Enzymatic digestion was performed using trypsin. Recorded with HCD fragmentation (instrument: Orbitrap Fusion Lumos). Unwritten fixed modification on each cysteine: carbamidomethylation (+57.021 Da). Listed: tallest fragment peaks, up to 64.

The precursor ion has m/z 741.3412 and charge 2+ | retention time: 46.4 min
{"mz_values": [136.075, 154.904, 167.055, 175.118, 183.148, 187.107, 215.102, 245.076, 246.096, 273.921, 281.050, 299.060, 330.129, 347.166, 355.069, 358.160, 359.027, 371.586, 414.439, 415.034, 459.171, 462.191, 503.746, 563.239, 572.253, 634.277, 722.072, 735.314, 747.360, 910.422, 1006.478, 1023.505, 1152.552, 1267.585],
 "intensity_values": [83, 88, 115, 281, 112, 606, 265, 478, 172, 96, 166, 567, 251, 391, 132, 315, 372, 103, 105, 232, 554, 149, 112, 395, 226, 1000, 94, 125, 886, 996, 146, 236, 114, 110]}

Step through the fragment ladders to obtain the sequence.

A neutral mass of 1480.668 Da follows from the precursor at m/z 741.3412 with charge 2+.

y ladder, starting at 19.018 for water plus a proton, read from the C-terminus:
y1 175.118: +156.100 = R
y3 347.166: +172.048 = a gap (could be D + G, in either order)
y4 462.191: +115.025 = D
y5 563.239: +101.048 = T
y6 634.277: +71.038 = A
y7 747.360: +113.083 = L/I
y8 910.422: +163.062 = Y
y9 1023.505: +113.083 = L/I
y10 1152.552: +129.047 = E
y11 1267.585: +115.033 = D
The last y ion falls 214.09 short of MH+, which corresponds to a gap (could be D + V, in either order)

b ladder, read from the N-terminal end, beginning with a proton (1.007):
b2 215.102: +214.095 = a gap (could be D + V, in either order)
b3 330.129: +115.027 = D
b4 459.171: +129.042 = E
b5 572.253: +113.082 = L/I
b6 735.314: +163.061 = Y

Reading, N- to C-terminus: <214.095>DELYLATD<172.048>R (unresolved stretches are given as masses). L stands for leucine or isoleucine, which have the same mass.

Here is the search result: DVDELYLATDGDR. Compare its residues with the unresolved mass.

214.095 = DV (calculated 214.095)
172.048 = GD (calculated 172.048)
Peptide mass: 1480.668 Da (calculated).

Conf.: almost certain
Peak identities: 136.075 (immonium Y) | 175.118 (y1) | 187.107 (a2) | 215.102 (b2) | 245.076 (int DE) | 330.129 (b3) | 347.166 (y3) | 358.160 (int DEL) | 459.171 (b4) | 462.191 (y4) | 503.746 (y9-NH3^2) | 563.239 (y5) | 572.253 (b5) | 634.277 (y6) | 735.314 (b6) | 747.360 (y7) | 910.422 (y8) | 1006.478 (y9-NH3) | 1023.505 (y9) | 1152.552 (y10) | 1267.585 (y11)